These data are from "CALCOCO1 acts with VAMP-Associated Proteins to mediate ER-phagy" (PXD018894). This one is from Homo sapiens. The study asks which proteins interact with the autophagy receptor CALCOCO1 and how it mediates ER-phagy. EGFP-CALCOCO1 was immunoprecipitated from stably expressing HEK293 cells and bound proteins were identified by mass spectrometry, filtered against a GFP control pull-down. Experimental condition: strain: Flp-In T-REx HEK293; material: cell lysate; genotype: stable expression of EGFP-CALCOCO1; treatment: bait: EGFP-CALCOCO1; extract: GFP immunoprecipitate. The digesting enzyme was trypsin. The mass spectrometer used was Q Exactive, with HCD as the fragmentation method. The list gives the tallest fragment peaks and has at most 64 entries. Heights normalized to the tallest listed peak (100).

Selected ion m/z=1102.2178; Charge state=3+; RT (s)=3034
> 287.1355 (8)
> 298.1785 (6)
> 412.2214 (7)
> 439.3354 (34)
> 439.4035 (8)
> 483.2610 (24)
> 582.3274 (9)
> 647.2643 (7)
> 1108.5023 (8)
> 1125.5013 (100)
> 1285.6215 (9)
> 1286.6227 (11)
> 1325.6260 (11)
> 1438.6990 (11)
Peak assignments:
1125.50 → y9
1325.63 → y11
1438.70 → y12
1285.62 → b11
287.14 → int(TNA)
298.18 → int(PVT)
412.22 → int(PVTN)
483.26 → int(PVTNA)
582.33 → int(PVTNAV)
1286.62 → b11 13C
Proposed peptides:
1. M(+15.99)KEIAEAYLGYPVTNAVITVPAYFNDS(+27.99)QR: doubtful, 35%
2. another sequence or form: leaning, 65%